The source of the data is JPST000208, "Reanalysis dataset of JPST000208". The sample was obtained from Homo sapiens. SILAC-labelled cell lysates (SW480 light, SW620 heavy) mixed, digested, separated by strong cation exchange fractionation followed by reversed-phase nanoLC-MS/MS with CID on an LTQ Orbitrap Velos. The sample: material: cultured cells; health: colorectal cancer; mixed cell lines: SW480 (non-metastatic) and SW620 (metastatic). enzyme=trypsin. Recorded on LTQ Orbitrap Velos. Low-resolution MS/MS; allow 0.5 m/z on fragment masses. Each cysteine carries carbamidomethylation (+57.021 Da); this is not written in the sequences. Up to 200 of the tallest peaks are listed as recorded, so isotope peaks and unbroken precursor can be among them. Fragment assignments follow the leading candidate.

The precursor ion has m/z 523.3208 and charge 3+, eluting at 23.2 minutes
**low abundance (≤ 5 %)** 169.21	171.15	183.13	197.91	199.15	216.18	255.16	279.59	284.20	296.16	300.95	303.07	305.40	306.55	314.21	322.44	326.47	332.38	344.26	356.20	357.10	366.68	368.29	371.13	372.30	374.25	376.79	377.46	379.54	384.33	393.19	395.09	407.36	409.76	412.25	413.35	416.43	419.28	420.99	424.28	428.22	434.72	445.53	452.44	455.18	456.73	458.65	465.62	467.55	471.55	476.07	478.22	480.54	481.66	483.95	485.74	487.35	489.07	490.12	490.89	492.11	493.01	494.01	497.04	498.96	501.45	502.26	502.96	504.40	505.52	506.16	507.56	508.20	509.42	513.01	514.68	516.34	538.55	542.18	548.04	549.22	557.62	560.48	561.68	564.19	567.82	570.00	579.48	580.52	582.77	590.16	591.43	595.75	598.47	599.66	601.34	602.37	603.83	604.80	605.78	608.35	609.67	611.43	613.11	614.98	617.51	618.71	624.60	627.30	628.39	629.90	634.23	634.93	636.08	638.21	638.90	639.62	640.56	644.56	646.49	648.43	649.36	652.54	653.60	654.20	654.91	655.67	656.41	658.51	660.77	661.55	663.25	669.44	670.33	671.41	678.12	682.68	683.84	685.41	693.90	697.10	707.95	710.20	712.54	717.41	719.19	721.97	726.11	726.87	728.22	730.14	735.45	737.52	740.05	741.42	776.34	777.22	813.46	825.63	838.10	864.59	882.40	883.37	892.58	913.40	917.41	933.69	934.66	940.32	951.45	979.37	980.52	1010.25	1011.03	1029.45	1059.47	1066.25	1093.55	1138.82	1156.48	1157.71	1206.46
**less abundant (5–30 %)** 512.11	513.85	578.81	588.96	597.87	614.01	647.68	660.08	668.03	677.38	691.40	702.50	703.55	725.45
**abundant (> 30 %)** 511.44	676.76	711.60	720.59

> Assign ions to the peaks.
y3 +VKK = 374.25, y7^2+ = 416.43, y10^2+ +PVE = 578.81, y11^2+ +V = 628.39, y12^2+ +P = 676.76, y13^2+ +S = 720.59, b2 +KS = 216.18, b4 +PV = 412.25, b7 +PVE = 737.52, b9 +TL = 951.45, b11^2+ +KD = 597.87, b12^2+ +V = 647.68, b13^2+ +K = 711.60, y12-H2O^2+ = 668.03, b11-H2O^2+ = 588.96, b13-H2O^2+ = 702.50

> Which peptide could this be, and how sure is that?
KSPVPVETLKDVKK [very high]

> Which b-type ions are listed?
b2, b4, b7, b9, b11, b12 and b13.

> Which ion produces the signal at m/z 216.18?
m/z: 216.18 | Ion: b2 | Description: the first 2 residues (KS), charge 1+

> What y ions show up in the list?
y3, y7, y10, y11, y12 and y13.